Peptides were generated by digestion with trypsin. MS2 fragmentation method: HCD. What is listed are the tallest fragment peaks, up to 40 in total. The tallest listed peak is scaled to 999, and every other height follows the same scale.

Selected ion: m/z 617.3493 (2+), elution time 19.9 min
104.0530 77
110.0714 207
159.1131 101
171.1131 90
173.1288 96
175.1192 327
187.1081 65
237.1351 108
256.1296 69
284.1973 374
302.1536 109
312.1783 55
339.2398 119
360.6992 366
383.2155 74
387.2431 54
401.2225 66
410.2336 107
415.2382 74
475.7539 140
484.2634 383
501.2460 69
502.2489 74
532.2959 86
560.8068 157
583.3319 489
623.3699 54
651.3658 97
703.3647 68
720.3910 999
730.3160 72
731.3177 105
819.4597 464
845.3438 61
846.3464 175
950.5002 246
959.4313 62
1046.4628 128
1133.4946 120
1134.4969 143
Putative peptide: LGLMVHVTAHR - 99%
Elemental formula: C54H92N18O13S; Theoretical neutral mass: 1232.6812 Da; Precursor mass error: +2.3 ppm; Share of listed intensity explained: 78%; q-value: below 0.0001; Observed mass: 1232.684 Da; Order not fixed by the main ion series: none
Peak labels:
104.0530 77 M immonium
110.0714 207 H immonium
159.1131 101 ?
171.1131 90 b(2)
173.1288 96 ?
175.1192 327 y(1)
187.1081 65 ?
237.1351 108 int(VH)
256.1296 69 ?
284.1973 374 b(3)
302.1536 109 int(GLM)
312.1783 55 y(2)
339.2398 119 ?
360.6992 366 y(6)^2
383.2155 74 y(3)
387.2431 54 a(4)
401.2225 66 int(GLMV)
410.2336 107 y(7)^2
415.2382 74 b(4)
475.7539 140 y(8)^2
484.2634 383 y(4)
501.2460 69 ?
502.2489 74 ?
532.2959 86 y(9)^2
560.8068 157 y(10)^2
583.3319 489 y(5)
623.3699 54 a(6)
651.3658 97 b(6)
703.3647 68 y(6)-17
720.3910 999 y(6)
730.3160 72 ?
731.3177 105 ?
819.4597 464 y(7)
845.3438 61 ?
846.3464 175 ?
950.5002 246 y(8)
959.4313 62 ?
1046.4628 128 ?
1133.4946 120 ?
1134.4969 143 ?